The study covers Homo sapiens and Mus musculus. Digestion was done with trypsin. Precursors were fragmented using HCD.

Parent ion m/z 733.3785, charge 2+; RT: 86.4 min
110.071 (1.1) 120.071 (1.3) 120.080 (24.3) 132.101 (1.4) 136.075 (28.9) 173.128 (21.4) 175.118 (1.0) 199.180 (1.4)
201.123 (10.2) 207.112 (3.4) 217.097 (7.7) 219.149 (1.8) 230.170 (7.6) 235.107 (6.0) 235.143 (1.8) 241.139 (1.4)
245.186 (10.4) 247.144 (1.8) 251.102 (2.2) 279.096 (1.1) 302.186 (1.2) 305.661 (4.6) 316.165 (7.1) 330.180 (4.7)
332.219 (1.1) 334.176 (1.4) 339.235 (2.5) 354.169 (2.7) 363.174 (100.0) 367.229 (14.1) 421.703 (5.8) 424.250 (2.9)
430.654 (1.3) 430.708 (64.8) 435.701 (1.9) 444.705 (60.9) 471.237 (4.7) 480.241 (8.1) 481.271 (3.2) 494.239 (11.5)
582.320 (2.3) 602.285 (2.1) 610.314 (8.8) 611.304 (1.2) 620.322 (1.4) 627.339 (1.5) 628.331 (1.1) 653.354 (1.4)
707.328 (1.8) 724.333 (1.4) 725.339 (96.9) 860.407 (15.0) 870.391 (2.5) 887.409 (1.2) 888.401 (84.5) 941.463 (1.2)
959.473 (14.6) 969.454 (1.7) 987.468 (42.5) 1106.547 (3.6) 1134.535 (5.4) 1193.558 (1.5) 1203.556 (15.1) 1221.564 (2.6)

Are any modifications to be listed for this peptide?
Reportable modification: yes; a TMT 6/10/11-plex tag on the N-terminus.

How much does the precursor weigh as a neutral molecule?
Result 1464.742 Da; calc: (m/z − 1.00728) × 2.

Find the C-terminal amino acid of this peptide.
The residue is leucine or isoleucine (L/I).

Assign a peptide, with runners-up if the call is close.
[+229.1629]-HGGEDYVFSLL (prob. 0.99)

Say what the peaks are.
110.071 [H immonium], 120.080 [F immonium], 132.101 [y1], 136.075 [Y immonium], 173.128 [SL-CO internal], 201.123 [SL internal], 207.112 [FS-CO internal], 217.097 [FS-H2O internal], 219.149 [VF-CO internal], 230.170 [tag ion], 235.107 [FS internal], 245.186 [y2], 247.144 [VF internal], 251.102 [DY-CO internal], 279.096 [DY internal], 316.165 [VFS-H2O internal], 332.219 [y3], 334.176 [VFS internal], 339.235 [a1], 354.169 [b5-H2O++], 363.174 [b5++], 367.229 [b1], 424.250 [b2], 435.701 [b6-H2O++], 444.705 [b6++], 481.271 [b3], 494.239 [b7++], 582.320 [a4], 602.285 [b9-H2O++], 610.314 [b4], 707.328 [b5-H2O], 725.339 [b5], 860.407 [a6], 870.391 [b6-H2O], 888.401 [b6], 959.473 [a7], 969.454 [b7-H2O], 987.468 [b7], 1106.547 [a8], 1134.535 [b8], 1203.556 [b9-H2O], 1221.564 [b9]

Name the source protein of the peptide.
Cytochrome c1, heme protein, mitochondrial (CYC1, P08574, Homo sapiens), residues 205 to 215; the same sequence is also encoded elsewhere (other genes: 1).